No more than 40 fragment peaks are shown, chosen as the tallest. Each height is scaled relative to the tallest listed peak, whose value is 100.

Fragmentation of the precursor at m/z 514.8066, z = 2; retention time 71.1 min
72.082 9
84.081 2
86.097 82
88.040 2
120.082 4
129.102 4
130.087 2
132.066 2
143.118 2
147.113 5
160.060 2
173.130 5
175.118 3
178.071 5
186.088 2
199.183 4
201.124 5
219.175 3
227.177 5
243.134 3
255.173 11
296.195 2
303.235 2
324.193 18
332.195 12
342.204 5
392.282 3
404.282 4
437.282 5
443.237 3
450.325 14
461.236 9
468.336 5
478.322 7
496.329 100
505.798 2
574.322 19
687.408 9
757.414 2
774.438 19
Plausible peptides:
1. (+27.99)-ILSLLEGQK: 85%
Modifications: formylation on the N-terminus; Elemental formula: C46H81N11O15; Monoisotopic mass: 1027.5914 Da; Precursor error: +7.1 ppm; Explained intensity: 56%; Cleavages seen: 6 of 8; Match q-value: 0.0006; Source protein: Aldehyde dehydrogenase family 3 member A2 (ALDH3A2, P51648); Protein positions: 291-299; Order not shown by the fragments: I1-L2, G7-Q8
Peak annotations:
72.082 9 n/a
84.081 2 imm(K-NH3)
86.097 82 imm(L/I)
88.040 2 n/a
120.082 4 n/a
129.102 4 y1-H2O+
130.087 2 y1-NH3+
132.066 2 n/a
143.118 2 n/a
147.113 5 y1+
160.060 2 n/a
173.130 5 int LS-CO
175.118 3 n/a
178.071 5 n/a
186.088 2 int GQ
199.183 4 n/a
201.124 5 int LS
219.175 3 n/a
227.177 5 a2+
243.134 3 int LE
255.173 11 b2+
296.195 2 n/a
303.235 2 n/a
324.193 18 b3-H2O+
332.195 12 y3+
342.204 5 b3+
392.282 3 n/a
404.282 4 n/a
437.282 5 b4-H2O+
443.237 3 n/a
450.325 14 n/a
461.236 9 y4+
468.336 5 n/a
478.322 7 n/a
496.329 100 n/a
505.798 2 prec-H2O++
574.322 19 y5+
687.408 9 y6+
757.414 2 y7-NH3+
774.438 19 y7+

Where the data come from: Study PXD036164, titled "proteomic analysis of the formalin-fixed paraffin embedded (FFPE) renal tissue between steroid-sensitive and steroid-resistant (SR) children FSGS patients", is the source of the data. Taxon: Homo sapiens. The sample: material: kidney biopsy, formalin-fixed paraffin-embedded; clinical group: focal segmental glomerulosclerosis (children). Enzyme used for proteolysis: trypsin. Instrument used: Q Exactive HF. Fragmentation used: HCD.